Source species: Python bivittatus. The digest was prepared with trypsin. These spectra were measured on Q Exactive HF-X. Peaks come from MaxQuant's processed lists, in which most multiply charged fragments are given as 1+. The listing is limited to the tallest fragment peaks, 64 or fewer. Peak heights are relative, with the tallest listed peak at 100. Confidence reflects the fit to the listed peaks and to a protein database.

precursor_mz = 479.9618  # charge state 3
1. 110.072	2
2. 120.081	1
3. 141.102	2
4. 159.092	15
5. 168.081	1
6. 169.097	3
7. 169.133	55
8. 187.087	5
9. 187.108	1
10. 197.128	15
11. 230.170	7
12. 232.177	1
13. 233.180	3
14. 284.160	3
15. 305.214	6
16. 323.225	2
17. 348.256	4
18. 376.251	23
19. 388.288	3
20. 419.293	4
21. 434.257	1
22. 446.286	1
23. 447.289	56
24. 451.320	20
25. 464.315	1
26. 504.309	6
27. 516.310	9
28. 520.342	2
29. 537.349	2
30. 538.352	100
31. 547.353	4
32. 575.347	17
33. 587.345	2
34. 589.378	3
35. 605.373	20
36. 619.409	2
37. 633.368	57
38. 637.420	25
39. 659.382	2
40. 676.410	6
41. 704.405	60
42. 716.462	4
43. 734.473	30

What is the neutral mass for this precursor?
1436.864 Da, where the mass equals 3 times (m/z − 1.00728).

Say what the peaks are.
y1 (451.32) | y2 (538.35) | y3 (637.42) | y4 (734.47) | b1 (376.25) | b2 (447.29) | b3 (633.37) | b4 (704.41) | y2-H2O (520.34) | y3-H2O (619.41) | y4-H2O (716.46) | a1 (348.26) | a2 (419.29) | a3 (605.37) | a4 (676.41) | internal AP-CO (141.10) | internal AP (169.10) | internal PV-CO (169.13) | internal VS (187.11) | internal PV (197.13) | internal PVS (284.16) | immonium W (159.09) | intact tag (305.21)

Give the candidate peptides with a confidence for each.
[+304.2071]-AAWAPVSK[+304.2071]
Confidence: almost certain

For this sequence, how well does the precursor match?
The m/z calculates to 479.9618, so the error is -0.1 ppm.